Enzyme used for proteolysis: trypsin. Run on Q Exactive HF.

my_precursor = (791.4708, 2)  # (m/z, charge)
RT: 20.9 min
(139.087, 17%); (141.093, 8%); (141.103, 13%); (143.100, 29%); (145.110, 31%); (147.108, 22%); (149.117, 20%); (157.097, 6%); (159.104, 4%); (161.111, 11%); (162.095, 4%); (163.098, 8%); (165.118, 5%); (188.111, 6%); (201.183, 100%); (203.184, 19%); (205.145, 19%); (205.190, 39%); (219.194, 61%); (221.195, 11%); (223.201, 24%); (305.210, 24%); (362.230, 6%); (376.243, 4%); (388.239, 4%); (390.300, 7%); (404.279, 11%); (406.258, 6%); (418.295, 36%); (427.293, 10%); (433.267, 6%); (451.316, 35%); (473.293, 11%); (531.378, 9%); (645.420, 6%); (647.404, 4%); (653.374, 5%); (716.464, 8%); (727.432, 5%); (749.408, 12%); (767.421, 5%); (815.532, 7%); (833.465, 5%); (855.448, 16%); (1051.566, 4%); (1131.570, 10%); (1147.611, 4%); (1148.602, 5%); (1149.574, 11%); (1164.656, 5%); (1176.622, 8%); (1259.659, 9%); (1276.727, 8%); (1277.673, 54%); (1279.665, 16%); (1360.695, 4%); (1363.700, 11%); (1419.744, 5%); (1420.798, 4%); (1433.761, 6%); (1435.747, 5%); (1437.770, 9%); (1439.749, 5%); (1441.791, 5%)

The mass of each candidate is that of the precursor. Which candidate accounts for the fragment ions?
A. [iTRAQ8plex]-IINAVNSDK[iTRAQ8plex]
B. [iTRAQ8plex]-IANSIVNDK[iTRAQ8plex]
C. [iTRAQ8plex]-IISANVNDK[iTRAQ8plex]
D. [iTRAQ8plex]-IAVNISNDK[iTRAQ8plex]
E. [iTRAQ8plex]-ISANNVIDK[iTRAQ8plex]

A, i.e. [iTRAQ8plex]-IINAVNSDK[iTRAQ8plex]. Match counts for b and y ions: 10 for A, 3 for B, 5 for C, 5 for D and 3 for E.

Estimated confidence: confident
Assigned peaks: b1 418.295 | y1 451.316 | intact tag 305.210 | y4-18 749.408 | b2 531.378 | b4 716.464 | b5 815.532 | a1 390.300 | b3 645.420 | y4 767.421 | y8 1164.656 | y3 653.374 | y8-17 1147.611 | y7 1051.566